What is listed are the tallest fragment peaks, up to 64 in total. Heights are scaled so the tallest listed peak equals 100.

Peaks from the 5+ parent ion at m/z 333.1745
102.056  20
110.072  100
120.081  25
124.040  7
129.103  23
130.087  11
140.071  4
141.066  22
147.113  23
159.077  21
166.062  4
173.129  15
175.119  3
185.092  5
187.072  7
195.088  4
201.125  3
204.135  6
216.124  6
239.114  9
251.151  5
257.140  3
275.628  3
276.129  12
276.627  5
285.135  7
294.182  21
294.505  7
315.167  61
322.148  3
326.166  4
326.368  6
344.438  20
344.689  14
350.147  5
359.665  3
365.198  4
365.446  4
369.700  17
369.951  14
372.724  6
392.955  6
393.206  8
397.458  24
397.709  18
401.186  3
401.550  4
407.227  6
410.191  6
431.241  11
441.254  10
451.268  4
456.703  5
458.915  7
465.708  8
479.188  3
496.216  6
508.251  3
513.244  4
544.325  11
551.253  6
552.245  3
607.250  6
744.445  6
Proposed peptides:
1) GETHEQVHSILHFK: near certain
Modifications: none | Formula: C74H112N22O22 | Bond coverage: 8 of 13 | From protein: Heparin cofactor 2 (SERPIND1, P05546) | Residues: 171-184 | Protein's organism: Homo sapiens
Identified fragments:
* 147.11 = y1
* 294.18 = y2
* 431.24 = y3
* 216.12 = y3++
* 544.33 = y4
* 744.45 = y6
* 372.72 = y6++
* 441.25 = y7++
* 294.51 = y7+++
* 458.92 = y11+++
* 187.07 = b2
* 129.10 = y1-H2O
* 130.09 = y1-NH3
* 551.25 = b10-NH3++
* 159.08 = a2
* 451.27 = HSIL internal
* 496.22 = THEQ internal
* 102.06 = imm. E
* 110.07 = imm. H
* 120.08 = imm. F

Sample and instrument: Species of origin: Homo sapiens. Recorded for this sample: material: blood plasma; clinical group: obesity; extract: undepleted plasma digest. Digestion protease: trypsin. The spectra were recorded with HCD fragmentation.